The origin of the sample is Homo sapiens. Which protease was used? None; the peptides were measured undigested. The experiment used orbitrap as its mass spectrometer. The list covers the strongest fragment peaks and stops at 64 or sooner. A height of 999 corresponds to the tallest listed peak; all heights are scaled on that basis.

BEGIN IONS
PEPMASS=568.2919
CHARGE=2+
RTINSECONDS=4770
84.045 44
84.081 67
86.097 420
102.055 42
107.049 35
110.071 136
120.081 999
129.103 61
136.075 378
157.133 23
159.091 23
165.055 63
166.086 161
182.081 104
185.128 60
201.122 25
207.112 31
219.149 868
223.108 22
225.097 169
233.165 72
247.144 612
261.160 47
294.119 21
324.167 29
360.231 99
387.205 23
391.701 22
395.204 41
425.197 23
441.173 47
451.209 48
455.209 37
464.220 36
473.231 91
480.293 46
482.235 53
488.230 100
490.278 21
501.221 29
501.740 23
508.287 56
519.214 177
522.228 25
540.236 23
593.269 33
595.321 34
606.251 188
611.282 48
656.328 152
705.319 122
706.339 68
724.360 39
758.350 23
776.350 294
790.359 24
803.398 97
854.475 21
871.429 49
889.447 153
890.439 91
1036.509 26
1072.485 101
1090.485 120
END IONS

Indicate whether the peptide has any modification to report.
No, none.

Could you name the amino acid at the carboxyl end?
Phenylalanine, i.e. F.

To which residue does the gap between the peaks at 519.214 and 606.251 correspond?
The gap equals 87.037 and corresponds to serine (S), which has a residue mass of 87.032.

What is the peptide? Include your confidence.
1. VFLAVSHSEF - very strong

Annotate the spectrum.
84.045,E-H2O immonium
86.097,L/I immonium
102.055,E immonium
110.071,H immonium
120.081,F immonium
157.133,LA-CO internal
166.086,y1
185.128,LA internal
219.149,a2
225.097,SH internal
233.165,FL-CO internal
247.144,b2
261.160,FL internal
324.167,VSH internal
360.231,b3
395.204,AVSH internal
441.173,SHSE internal
519.214,y4
606.251,y5
705.319,y6
758.350,y7-H2O
776.350,y7
871.429,y8-H2O
889.447,y8
1036.509,y9

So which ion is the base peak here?
Identity of m/z 120.081: F immonium - the immonium ion of phenylalanine.

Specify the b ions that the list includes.
b2 and b3.

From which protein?
Elongator complex protein 1 (ELP1, O95163), residues 513 to 522.